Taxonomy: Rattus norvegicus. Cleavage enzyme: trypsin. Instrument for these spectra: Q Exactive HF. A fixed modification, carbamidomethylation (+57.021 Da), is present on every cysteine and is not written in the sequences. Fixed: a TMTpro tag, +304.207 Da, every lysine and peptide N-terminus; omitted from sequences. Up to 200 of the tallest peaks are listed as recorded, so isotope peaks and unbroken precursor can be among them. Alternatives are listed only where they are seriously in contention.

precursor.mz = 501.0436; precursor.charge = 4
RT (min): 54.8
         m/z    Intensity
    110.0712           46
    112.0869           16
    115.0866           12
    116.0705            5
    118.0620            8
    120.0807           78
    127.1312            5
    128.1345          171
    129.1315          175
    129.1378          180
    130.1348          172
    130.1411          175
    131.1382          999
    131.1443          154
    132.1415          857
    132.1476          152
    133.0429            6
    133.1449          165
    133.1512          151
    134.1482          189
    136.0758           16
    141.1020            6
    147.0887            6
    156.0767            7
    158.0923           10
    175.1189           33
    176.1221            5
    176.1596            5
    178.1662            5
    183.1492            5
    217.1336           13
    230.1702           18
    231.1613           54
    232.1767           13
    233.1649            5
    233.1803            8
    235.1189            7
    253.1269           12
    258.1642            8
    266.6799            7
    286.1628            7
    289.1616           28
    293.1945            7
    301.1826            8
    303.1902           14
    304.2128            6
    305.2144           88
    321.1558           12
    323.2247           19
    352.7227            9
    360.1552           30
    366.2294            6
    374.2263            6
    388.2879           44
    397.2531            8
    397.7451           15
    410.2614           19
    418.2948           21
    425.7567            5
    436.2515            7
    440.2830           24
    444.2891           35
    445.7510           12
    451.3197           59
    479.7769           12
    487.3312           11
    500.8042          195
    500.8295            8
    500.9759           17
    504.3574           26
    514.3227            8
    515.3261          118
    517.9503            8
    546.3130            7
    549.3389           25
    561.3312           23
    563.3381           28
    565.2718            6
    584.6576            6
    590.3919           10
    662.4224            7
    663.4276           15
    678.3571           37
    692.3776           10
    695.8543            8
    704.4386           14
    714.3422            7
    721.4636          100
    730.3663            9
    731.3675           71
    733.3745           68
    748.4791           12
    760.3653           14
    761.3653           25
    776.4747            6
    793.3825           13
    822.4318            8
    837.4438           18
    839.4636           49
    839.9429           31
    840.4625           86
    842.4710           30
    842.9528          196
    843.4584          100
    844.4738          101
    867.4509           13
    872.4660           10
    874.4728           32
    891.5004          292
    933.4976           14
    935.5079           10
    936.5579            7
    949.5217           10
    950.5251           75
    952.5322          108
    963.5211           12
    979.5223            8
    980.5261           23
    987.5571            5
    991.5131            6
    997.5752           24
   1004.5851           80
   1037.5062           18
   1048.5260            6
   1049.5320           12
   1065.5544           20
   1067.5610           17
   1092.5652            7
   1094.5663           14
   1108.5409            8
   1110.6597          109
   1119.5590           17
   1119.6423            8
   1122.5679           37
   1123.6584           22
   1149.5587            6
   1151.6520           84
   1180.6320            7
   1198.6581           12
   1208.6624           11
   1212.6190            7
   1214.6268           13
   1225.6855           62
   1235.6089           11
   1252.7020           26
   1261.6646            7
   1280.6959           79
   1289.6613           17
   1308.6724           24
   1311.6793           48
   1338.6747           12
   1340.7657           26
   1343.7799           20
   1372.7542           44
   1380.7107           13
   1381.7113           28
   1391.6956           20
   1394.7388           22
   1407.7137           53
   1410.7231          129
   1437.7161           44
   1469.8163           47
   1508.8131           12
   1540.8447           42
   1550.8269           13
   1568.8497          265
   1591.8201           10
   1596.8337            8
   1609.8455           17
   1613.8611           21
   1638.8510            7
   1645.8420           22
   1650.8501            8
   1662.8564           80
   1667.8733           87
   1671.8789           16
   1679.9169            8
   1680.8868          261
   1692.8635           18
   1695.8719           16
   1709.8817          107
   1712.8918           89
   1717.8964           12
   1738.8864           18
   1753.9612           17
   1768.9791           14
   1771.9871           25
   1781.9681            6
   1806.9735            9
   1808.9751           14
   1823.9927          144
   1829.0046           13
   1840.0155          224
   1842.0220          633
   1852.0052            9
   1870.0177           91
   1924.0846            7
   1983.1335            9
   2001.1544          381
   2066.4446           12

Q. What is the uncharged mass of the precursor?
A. (m/z − 1.00728) × 4 = 2000.145 Da.

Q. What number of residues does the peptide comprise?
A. 11 amino acid residues.

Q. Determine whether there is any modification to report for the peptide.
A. No modification to report.

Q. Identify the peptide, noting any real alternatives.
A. RAPFDLFENRK, near certain

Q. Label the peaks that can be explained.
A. {"112.0869": "R-NH3 immonium", "120.0807": "F immonium", "127.1312": "tag reporter", "128.1345": "tag reporter", "129.1315": "tag reporter", "129.1378": "tag reporter", "130.1348": "tag reporter", "130.1411": "tag reporter", "131.1382": "tag reporter", "131.1443": "tag reporter", "132.1415": "tag reporter", "132.1476": "tag reporter", "133.1449": "tag reporter", "133.1512": "tag reporter", "134.1482": "tag reporter", "231.1613": "b1++", "258.1642": "b2-NH3++", "266.6799": "b2++", "304.2128": "y2++", "305.2144": "tag ion", "352.7227": "y3-NH3++", "360.1552": "internal PFD", "425.7567": "y4++", "451.3197": "y1", "504.3574": "a2", "515.3261": "b2-NH3", "590.3919": "y2-NH3", "704.4386": "y3-NH3", "721.4636": "y3", "748.4791": "a4", "776.4747": "b4", "874.4728": "b5-NH3", "891.5004": "b5", "987.5571": "b6-NH3", "997.5752": "y5", "1004.5851": "b6", "1110.6597": "y6", "1123.6584": "a7", "1151.6520": "b7", "1208.6624": "y7-NH3", "1225.6855": "y7", "1252.7020": "a8", "1280.6959": "b8", "1372.7542": "y8", "1394.7388": "b9", "1469.8163": "y9", "1540.8447": "y10", "1550.8269": "b10", "2001.1544": "parent"}

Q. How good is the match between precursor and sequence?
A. Against the calculated m/z of 501.0436, the error is 0.0 ppm.

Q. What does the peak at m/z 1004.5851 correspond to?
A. m/z 1004.5851: b6, the first 6 residues (RAPFDL), charge 1+.